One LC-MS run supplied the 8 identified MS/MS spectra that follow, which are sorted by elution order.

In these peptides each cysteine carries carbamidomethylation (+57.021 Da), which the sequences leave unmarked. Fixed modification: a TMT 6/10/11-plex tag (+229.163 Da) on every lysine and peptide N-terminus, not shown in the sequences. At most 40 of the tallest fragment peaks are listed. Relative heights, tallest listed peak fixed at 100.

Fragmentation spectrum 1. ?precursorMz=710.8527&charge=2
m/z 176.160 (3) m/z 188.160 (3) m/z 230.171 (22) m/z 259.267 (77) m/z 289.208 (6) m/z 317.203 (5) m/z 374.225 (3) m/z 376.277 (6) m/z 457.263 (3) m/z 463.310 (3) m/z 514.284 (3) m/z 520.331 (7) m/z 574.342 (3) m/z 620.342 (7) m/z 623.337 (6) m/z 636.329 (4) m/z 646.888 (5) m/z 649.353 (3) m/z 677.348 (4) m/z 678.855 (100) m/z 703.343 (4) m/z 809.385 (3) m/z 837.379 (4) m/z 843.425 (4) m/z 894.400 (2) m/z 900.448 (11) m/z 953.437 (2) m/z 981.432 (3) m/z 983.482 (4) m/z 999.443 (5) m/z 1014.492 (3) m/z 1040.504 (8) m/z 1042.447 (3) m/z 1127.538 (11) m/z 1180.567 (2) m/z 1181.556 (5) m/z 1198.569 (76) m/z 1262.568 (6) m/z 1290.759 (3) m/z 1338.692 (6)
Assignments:
| m/z | ion |
|---|---|
| 376.277 | y1 +K |
| 463.310 | y2 +S |
| 520.331 | y3 +G |
| 843.425 | y5 +YC |
| 900.448 | y6 +G |
| 317.203 | b1 +S |
| 374.225 | b2 +G |
| 983.482 | y7-CH4SO |
| 1040.504 | y8-CH4SO |
| 457.263 | b3-CH4SO |
| 514.284 | b4-CH4SO |
| 677.348 | b5-CH4SO |
| 837.379 | b6-CH4SO |
| 894.400 | b7-CH4SO |
| 981.432 | b8-CH4SO |
| 289.208 | a1 |
| 678.855 | prec-CH4SO(2+) |
| 230.171 | cleaved tag |
Proposed sequence: SGM(ox)GYCGSK
Assignment confidence: high

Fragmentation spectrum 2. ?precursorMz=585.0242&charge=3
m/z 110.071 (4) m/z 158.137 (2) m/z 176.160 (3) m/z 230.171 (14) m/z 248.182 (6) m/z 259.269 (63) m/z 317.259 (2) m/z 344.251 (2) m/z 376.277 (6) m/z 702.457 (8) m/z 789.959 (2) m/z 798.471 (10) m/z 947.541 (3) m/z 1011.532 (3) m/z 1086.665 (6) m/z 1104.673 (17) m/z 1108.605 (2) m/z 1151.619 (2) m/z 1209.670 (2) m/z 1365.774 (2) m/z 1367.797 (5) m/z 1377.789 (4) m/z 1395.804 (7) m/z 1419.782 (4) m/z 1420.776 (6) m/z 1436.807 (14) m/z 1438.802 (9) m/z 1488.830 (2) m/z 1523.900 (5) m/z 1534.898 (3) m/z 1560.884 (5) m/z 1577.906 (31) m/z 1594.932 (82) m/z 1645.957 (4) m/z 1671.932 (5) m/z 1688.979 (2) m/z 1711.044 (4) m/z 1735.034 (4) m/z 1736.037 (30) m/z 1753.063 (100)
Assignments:
| m/z | ion |
|---|---|
| 376.277 | y1 +K |
| 1367.797 | y7 |
| 1377.789 | b7 |
| 1753.063 | prec |
| 230.171 | cleaved tag |
Proposed sequence: RYEENVKK
Assignment confidence: high

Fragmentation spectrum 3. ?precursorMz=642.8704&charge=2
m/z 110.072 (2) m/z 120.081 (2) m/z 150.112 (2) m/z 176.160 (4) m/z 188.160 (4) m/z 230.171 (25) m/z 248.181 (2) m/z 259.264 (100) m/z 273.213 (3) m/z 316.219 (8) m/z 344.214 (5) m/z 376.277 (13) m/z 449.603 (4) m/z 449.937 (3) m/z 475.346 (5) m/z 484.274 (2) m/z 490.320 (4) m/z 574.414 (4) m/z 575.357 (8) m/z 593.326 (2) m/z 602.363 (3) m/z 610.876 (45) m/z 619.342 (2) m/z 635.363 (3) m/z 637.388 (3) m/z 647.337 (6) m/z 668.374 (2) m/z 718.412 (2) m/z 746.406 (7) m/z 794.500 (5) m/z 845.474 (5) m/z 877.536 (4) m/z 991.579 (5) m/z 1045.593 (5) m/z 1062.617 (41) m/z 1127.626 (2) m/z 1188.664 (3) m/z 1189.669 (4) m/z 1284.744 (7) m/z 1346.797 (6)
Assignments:
| m/z | ion |
|---|---|
| 376.277 | y1 +K |
| 475.346 | y2 +V |
| 574.414 | y3 +V |
| 794.500 | y5 +GY |
| 344.214 | b1 +N |
| 877.536 | y6-CH4SO |
| 484.274 | b3-CH4SO |
| 647.337 | b4-CH4SO |
| 746.406 | b5-CH4SO |
| 845.474 | b6-CH4SO |
| 316.219 | a1 |
| 610.876 | prec-CH4SO(2+) |
| 1284.744 | prec |
| 230.171 | cleaved tag |
Proposed sequence: NM(ox)GYVVK
Assignment confidence: high

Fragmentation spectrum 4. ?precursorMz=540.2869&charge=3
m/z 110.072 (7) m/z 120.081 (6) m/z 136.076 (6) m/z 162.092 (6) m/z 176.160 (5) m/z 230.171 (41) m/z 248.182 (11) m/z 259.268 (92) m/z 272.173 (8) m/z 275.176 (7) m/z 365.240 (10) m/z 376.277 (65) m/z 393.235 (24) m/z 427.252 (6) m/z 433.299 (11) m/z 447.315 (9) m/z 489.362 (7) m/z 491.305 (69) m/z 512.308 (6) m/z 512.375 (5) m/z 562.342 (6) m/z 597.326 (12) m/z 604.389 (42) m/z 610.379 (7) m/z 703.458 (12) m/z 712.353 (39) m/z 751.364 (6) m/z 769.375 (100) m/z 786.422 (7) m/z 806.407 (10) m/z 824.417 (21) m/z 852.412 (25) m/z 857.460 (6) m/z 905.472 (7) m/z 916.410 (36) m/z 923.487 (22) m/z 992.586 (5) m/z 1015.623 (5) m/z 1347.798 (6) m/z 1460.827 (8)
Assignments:
| m/z | ion |
|---|---|
| 376.277 | y1 +K |
| 491.305 | y2 +D |
| 604.389 | y3 +I |
| 703.458 | y4 +V |
| 393.235 | b1 +Y |
| 597.326 | b3 +FG |
| 712.353 | b4 +D |
| 769.375 | b5 +G |
| 916.410 | b6 +M(ox) |
| 751.364 | b5-H2O |
| 852.412 | b6-CH4SO |
| 365.240 | a1 |
| 512.308 | a2 |
| 120.081 | immonium F |
| 136.076 | immonium Y |
| 230.171 | cleaved tag |
Proposed sequence: YFGDGM(ox)VIDK
Assignment confidence: high

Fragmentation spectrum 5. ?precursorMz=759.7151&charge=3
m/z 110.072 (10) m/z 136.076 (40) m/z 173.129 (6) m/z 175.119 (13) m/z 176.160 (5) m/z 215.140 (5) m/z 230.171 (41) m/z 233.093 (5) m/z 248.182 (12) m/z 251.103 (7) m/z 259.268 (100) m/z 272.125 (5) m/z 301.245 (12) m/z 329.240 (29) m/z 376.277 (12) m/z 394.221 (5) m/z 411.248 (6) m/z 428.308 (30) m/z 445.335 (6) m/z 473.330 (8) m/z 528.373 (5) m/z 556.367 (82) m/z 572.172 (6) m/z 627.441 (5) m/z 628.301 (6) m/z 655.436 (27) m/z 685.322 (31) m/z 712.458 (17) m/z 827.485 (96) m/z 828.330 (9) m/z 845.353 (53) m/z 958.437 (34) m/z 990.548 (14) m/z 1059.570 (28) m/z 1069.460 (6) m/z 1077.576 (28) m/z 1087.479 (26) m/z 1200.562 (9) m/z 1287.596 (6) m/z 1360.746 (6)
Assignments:
| m/z | ion |
|---|---|
| 175.119 | y1 +R |
| 411.248 | y3 +HV |
| 628.301 | y5 +GC |
| 685.322 | y6 +G |
| 845.353 | y7 +C |
| 958.437 | y8 +L |
| 1087.479 | y9 +E |
| 1200.562 | y10 +L |
| 1287.596 | y11 +S |
| 329.240 | b1 +V |
| 428.308 | b2 +V |
| 556.367 | b3 +Q |
| 655.436 | b4 +V |
| 712.458 | b5 +G |
| 827.485 | b6 +D |
| 990.548 | b7 +Y |
| 1077.576 | b8 +S |
| 394.221 | y3-NH3 |
| 828.330 | y7-NH3 |
| 1069.460 | y9-H2O |
| 1059.570 | b8-H2O |
| 301.245 | a1 |
| 528.373 | a3 |
| 627.441 | a4 |
| 233.093 | YS-H2O internal |
| 251.103 | YS internal |
| 272.125 | VGD internal |
| 110.072 | immonium H |
| 136.076 | immonium Y |
| 230.171 | cleaved tag |
Proposed sequence: VVQVGDYSLELCGGCHVR
Assignment confidence: very high

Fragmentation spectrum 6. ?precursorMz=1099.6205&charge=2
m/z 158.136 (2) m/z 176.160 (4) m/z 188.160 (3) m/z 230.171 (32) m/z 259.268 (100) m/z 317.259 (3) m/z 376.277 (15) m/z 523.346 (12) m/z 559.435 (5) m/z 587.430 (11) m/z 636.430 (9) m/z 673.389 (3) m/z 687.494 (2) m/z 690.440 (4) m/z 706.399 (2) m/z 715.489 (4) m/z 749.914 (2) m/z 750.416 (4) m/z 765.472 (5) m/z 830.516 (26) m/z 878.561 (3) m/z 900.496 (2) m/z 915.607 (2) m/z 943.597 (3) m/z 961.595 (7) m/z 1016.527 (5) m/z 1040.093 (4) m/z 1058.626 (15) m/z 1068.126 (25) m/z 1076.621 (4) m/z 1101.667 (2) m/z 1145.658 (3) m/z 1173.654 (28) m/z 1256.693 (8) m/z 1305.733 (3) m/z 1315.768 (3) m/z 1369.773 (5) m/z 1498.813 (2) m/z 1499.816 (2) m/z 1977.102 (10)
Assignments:
| m/z | ion |
|---|---|
| 376.277 | y1 +K |
| 523.346 | y2 +F |
| 636.430 | y3 +L |
| 765.472 | y4 +E |
| 878.561 | y5 +I |
| 587.430 | b1 +K |
| 715.489 | b2 +Q |
| 830.516 | b3 +D |
| 943.597 | b4 +I |
| 1058.626 | b5 +D |
| 1173.654 | b6 +D |
| 961.595 | y6-CH4SO |
| 1076.621 | y7-CH4SO |
| 1256.693 | b7-CH4SO |
| 1369.773 | b8-CH4SO |
| 1498.813 | b9-CH4SO |
| 559.435 | a1 |
| 687.494 | a2 |
| 915.607 | a4 |
| 1145.658 | a6 |
| 230.171 | cleaved tag |
| 1499.816 | b9-CH4SO isotope |
Proposed sequence: KQDIDDM(ox)IELFK
Assignment confidence: very high

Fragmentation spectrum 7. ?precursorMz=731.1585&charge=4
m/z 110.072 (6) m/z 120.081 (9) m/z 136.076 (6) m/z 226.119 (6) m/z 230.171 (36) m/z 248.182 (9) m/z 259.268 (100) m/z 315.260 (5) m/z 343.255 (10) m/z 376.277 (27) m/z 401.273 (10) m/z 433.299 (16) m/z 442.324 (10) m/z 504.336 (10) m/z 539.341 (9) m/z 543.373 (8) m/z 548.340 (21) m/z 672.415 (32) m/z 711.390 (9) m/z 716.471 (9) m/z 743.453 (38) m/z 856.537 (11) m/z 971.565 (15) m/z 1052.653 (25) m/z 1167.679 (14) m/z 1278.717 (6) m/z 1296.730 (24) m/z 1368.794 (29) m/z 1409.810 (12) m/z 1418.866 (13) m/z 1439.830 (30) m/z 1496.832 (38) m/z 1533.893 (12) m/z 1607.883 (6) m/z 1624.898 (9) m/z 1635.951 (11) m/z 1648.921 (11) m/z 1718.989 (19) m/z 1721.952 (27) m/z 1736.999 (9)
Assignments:
| m/z | ion |
|---|---|
| 376.277 | y1 +K |
| 539.341 | y2 +Y |
| 711.390 | y4 +GD |
| 1368.794 | b9 |
| 1439.830 | b10 +A |
| 1635.951 | b12 +PV |
| 1736.999 | b13 +T |
| 1718.989 | b13-H2O |
| 120.081 | immonium F |
| 136.076 | immonium Y |
| 230.171 | cleaved tag |
Proposed sequence: GQPVLGKDDAPVTVVEFGDYK
Assignment confidence: high

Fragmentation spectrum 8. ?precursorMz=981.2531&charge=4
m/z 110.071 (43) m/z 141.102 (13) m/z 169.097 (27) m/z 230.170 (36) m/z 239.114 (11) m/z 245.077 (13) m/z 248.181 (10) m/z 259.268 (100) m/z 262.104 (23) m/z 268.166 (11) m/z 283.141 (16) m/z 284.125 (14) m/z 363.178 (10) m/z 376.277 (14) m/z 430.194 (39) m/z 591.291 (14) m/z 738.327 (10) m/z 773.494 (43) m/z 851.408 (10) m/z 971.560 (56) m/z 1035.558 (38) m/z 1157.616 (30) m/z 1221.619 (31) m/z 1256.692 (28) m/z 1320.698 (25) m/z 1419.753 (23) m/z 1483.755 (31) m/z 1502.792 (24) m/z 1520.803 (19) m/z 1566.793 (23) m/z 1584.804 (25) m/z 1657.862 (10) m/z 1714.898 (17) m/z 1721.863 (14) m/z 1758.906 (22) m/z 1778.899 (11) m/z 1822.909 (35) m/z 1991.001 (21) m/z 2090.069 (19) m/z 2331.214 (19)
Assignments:
| m/z | ion |
|---|---|
| 262.104 | y2 +NE |
| 430.194 | y4 +PA |
| 773.494 | b3 +KAD |
| 1035.558 | b5 +M(ox)D |
| 1221.619 | b7 +GE |
| 1320.698 | b8 +V |
| 1483.755 | b9 +Y |
| 1584.804 | b10 +T |
| 1721.863 | b11 +H |
| 1822.909 | b12 +T |
| 1991.001 | b14 +PA |
| 2090.069 | b15 +V |
| 2331.214 | b17 +IQ |
| 245.077 | y2-NH3 |
| 971.560 | b5-CH4SO |
| 1256.692 | b8-CH4SO |
| 1419.753 | b9-CH4SO |
| 1520.803 | b10-CH4SO |
| 1566.793 | b10-H2O |
| 1657.862 | b11-CH4SO |
| 1758.906 | b12-CH4SO |
| 141.102 | PA-CO internal |
| 169.097 | PA internal |
| 239.114 | TH internal |
| 268.166 | PAV internal |
| 283.141 | PAN internal |
| 363.178 | PQH internal |
| 591.291 | PQHID internal |
| 738.327 | PQHIDM(ox) internal |
| 110.071 | immonium H |
| 230.170 | cleaved tag |
Proposed sequence: KADM(ox)DGEVYTHTPAVIQVLPQHIDM(ox)LVPANE
Assignment confidence: high

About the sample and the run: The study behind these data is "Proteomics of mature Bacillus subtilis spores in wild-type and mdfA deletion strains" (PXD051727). Sample source (organism): Bacillus subtilis PY79. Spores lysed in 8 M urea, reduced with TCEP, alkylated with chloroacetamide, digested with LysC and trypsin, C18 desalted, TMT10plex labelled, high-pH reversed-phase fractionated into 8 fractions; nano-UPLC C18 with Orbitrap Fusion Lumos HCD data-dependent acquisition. Sample details: strain: PY79; material: mature spores; extract: high pH reversed-phase peptide fraction; fraction: 4. Enzyme: trypsin.